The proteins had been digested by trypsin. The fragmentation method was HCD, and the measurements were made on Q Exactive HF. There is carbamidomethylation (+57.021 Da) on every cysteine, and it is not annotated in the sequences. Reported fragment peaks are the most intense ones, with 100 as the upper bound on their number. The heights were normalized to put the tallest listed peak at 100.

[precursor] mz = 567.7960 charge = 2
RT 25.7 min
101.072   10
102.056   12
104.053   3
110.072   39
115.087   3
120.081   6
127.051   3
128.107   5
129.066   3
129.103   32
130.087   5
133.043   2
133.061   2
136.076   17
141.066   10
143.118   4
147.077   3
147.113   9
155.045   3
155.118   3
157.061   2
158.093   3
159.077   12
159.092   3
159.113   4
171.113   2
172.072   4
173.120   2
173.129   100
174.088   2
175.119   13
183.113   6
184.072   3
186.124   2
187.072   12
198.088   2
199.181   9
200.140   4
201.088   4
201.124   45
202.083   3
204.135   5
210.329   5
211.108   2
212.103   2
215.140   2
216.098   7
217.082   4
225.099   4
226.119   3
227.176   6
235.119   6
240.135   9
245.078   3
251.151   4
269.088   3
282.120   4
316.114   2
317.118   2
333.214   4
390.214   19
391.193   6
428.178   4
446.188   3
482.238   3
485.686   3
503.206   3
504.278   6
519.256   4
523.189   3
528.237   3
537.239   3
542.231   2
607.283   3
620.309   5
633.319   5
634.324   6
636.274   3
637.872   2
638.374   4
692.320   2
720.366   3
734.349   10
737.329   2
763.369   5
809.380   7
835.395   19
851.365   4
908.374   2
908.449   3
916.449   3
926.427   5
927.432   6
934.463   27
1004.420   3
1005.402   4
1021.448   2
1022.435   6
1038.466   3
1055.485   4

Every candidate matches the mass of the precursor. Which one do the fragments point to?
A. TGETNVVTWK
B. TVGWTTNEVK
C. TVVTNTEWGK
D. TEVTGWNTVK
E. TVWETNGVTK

The peptide is TVVTNTEWGK (C). b and y ions with a match: 3 for A, 3 for B, 9 for C, 1 for D and 3 for E.

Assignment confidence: high
Ions assigned: y1+ 147.113, y2+ 204.135, y3+ 390.214, y4+ 519.256, y5+ 620.309, y6+ 734.349, y7+ 835.395, y8+ 934.463, b2+ 201.124, y1-H2O+ 129.103, y1-NH3+ 130.087, y2-H2O+ 186.124, y8-H2O+ 916.449, b2-H2O+ 183.113, a2+ 173.129, int TNTE 446.188, immonium E 102.056, immonium W 159.092
Probable co-eluting peptide: ADEAEKQYEEISER [z=3] - y1+ 175.119, b2+ 187.072, b3+ 316.114, y3+ 391.193, y4+ 504.278, y5+ 633.319